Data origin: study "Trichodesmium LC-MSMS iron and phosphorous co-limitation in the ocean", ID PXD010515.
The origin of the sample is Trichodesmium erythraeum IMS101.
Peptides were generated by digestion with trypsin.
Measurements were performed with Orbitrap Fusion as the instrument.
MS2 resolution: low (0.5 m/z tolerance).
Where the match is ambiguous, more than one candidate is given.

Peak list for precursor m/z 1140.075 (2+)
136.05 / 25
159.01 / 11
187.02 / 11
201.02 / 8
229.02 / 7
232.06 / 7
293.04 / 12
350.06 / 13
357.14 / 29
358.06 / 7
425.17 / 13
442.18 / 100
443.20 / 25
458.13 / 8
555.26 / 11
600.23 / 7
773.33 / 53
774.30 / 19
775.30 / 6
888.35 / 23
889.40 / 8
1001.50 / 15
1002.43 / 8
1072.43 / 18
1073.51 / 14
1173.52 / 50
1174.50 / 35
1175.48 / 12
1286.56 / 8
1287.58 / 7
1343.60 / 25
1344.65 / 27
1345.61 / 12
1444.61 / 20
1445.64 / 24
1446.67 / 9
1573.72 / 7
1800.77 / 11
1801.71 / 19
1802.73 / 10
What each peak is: immonium Y 136.05 | a2 159.01 | b2 187.02 | y2 232.06 | b3 350.06 | y4-NH3 425.17 | y4 442.18 | y4+i 443.20 | y5 555.26 | y7 773.33 | y7+i 774.30 | y8 888.35 | y8+i 889.40 | y9 1001.50 | y9+i 1002.43 | y10 1072.43 | y10+i 1073.51 | y11 1173.52 | y11+i 1174.50 | y12 1286.56 | y12+i 1287.58 | y13 1343.60 | y14 1444.61 | y17 1800.77
Likeliest peptide: SVYEPMQTGITAIDSMIPIGR
Estimated probability: 99%
Next best: nothing close
Chemical formula: C99H163N25O32S2; Cleavages seen: 14 of 20; Source protein: ATP synthase subunit alpha (atpA, Q112Z6); Protein positions: 142-162; Protein's organism: Trichodesmium erythraeum; Residues the ladder does not order: S1-V2, P5-Q7, S15-M16, P18-I19, G20-R21